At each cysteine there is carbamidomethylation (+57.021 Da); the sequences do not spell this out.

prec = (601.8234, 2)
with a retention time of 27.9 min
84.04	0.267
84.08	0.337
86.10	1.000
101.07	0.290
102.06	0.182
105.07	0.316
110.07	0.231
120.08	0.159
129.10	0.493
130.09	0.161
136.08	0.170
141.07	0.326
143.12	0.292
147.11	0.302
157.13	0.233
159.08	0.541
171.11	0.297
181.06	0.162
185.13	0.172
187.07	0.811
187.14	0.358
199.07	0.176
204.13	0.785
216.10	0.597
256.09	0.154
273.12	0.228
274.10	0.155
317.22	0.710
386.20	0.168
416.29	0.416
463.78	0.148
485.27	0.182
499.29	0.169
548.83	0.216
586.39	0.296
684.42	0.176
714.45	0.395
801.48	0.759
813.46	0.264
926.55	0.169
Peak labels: 84.04 E-H2O immonium, 84.08 K-NH3 immonium, 86.10 L/I immonium, 101.07 Q immonium, 102.06 E immonium, 129.10 y1-H2O, 130.09 y1-NH3, 143.12 internal-GI-CO, 147.11 y1, 159.08 a2, 171.11 internal-GI, 187.07 b2, 204.13 y2, 216.10 internal-SQ, 256.09 b3-H2O, 273.12 internal-QSG, 274.10 b3, 317.22 y3, 416.29 y4, 586.39 y6, 714.45 y8, 801.48 y9
Best candidate: GESQSGAGIVLGK
Match confidence: 0.99
Molecular formula: C50H87N15O19
Theoretical neutral mass: 1201.6303 Da
Precursor mass error: +1.6 ppm
Explained intensity: 71%
Cleavages seen: 9 of 12
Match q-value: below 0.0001
Protein match: 2-isopropylmalate synthase (PTTT1_LOCUS46617, A0A8J9SG73)
Protein positions: 426-438
Taxon: Phaeodactylum tricornutum

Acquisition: The analysed material came from Phaeodactylum tricornutum. Conditions of this sample: material: cells. The proteins underwent trypsin digestion. The instrument was Q Exactive Plus.